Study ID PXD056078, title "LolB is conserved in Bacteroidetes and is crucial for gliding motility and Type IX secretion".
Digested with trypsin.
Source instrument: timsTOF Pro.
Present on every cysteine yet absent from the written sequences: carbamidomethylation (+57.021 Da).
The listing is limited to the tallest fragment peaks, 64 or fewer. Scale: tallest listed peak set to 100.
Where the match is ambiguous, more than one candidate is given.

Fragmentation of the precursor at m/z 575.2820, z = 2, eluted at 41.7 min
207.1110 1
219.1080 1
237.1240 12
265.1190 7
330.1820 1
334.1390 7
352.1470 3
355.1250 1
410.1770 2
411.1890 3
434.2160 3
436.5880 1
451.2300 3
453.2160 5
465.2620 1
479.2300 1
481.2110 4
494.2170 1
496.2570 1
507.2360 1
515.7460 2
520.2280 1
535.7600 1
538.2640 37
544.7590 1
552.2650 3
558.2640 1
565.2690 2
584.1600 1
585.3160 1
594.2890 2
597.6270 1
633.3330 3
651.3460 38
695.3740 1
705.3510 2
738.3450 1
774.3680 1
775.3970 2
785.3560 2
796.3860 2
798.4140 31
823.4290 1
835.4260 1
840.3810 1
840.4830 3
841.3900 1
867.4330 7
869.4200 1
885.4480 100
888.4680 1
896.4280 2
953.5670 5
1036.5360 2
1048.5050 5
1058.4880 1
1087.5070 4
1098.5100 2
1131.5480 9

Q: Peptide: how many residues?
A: 9 residues.

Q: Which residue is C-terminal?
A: The residue is arginine (R).

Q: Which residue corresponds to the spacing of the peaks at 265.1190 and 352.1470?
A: The two peaks differ by 87.0280; this matches serine (S), residue mass 87.0320.

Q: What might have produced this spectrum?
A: TYSFLSFER [99%]

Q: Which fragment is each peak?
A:
237.1240 → a2
265.1190 → b2
334.1390 → b3-H2O
352.1470 → b3
434.2160 → y7-H2O²⁺
451.2300 → y3
481.2110 → b4-H2O
515.7460 → y8-H2O²⁺
538.2640 → y4
594.2890 → b5-H2O
633.3330 → y5-H2O
651.3460 → y5
798.4140 → y6
867.4330 → y7-H2O
885.4480 → y7
1048.5050 → y8

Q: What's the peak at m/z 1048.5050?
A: m/z 1048.5050 is labelled y8, which refers to the last 8 residues (YSFLSFER), charge 1+.

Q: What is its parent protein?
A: ATPase (BKM63_13600, A0A1J7CPH0), residues 287 to 295 (other genes whose proteins hold it: 1).

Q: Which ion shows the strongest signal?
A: Peak m/z 885.4480 -> y7: the last 7 residues (SFLSFER), charge 1+.